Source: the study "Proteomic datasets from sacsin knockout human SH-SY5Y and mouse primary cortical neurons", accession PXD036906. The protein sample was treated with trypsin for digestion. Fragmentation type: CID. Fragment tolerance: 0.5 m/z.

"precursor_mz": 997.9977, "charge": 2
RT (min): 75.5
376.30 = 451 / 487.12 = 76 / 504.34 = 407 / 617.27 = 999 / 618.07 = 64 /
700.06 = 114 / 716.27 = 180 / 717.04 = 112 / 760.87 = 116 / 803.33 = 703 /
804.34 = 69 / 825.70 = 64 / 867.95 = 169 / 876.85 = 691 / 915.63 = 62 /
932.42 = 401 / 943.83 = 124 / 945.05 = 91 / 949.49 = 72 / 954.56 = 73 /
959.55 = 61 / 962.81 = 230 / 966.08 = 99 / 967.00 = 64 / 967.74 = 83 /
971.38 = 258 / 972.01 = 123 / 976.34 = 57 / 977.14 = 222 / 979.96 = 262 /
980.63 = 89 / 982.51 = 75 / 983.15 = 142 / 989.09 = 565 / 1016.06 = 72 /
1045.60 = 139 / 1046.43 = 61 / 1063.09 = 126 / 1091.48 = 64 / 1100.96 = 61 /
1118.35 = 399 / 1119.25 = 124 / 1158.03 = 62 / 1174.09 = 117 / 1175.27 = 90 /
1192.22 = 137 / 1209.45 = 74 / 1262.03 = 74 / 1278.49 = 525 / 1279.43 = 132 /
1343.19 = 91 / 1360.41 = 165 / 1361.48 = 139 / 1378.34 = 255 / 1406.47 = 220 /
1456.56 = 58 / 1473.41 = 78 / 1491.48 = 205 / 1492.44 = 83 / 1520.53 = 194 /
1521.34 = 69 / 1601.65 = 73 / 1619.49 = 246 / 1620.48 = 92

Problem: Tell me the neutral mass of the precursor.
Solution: Neutral mass: 1993.981 Da; formula: (m/z − 1.00728) × 2.

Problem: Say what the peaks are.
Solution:
* 487.12 = y2-NH3
* 504.34 = y2
* 617.27 = y3
* 618.07 = y3 isotope
* 700.06 = b6-NH3
* 716.27 = y4
* 760.87 = y10++
* 803.33 = y5
* 804.34 = y5 isotope
* 867.95 = y12-H2O++
* 876.85 = y12++
* 932.42 = y6
* 989.09 = prec-H2O++
* 1118.35 = y7
* 1119.25 = y7 isotope
* 1192.22 = b9
* 1278.49 = y8
* 1279.43 = y8 isotope
* 1360.41 = b11-H2O
* 1361.48 = b11-H2O isotope
* 1378.34 = b11
* 1406.47 = y9
* 1473.41 = b12-H2O
* 1491.48 = b12
* 1492.44 = b12 isotope
* 1520.53 = y10
* 1521.34 = y10 isotope
* 1601.65 = b13-H2O
* 1619.49 = b13
* 1620.48 = b13 isotope

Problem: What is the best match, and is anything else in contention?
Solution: LETMNQC[+57.0215]WESVLQK[+229.1629] (99%)